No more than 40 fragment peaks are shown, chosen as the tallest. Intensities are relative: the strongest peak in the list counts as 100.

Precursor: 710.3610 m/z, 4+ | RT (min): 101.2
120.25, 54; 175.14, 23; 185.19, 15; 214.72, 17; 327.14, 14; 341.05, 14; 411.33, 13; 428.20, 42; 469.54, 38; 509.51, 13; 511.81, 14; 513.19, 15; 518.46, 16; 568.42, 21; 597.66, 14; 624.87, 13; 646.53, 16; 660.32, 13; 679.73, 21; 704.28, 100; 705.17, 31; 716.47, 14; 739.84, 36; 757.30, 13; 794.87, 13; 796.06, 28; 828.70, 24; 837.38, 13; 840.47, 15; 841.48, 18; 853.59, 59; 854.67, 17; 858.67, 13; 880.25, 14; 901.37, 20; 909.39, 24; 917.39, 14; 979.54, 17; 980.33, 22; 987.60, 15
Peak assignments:
y1 +R: 175.14
y3 +PR: 428.20
y3^2: 214.72
y12^2: 739.84
y13^2 +I: 796.06
y15^2 +QD: 917.39
b11^2: 624.87
y3-NH3: 411.33
b8-H2O: 840.47
b8-NH3: 841.48
b9-H2O: 987.60
y11^2 or y17-H2O^3: 704.28
y6 or y14^2: 853.59
imm(F): 120.25
Interpretation: EAGLRPSFFQDIAPDLLDFYDPRR
Certainty: 0.90
Mods: none | Elemental formula: C130H192N34O38 | Calculated monoisotopic mass: 2837.4137 Da | Precursor error: +0.4 ppm | Explained intensity: 49% | Bonds covered: 5 of 23 | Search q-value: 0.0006 | From protein: Glycosyltransferase (BK022_03235, A0A1S1P906) | Position in protein: 162-185 | Species: Methylorubrum extorquens

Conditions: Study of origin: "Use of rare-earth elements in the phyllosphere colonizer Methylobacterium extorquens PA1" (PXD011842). Taxonomy: Methylorubrum extorquens PA1. Conditions of this sample: strain: PA1; material: bacterial cells. The sample was digested using trypsin. MS instrument: Orbitrap Fusion | fragmentation: HCD. The fragment scans are low resolution (about ±0.5 m/z).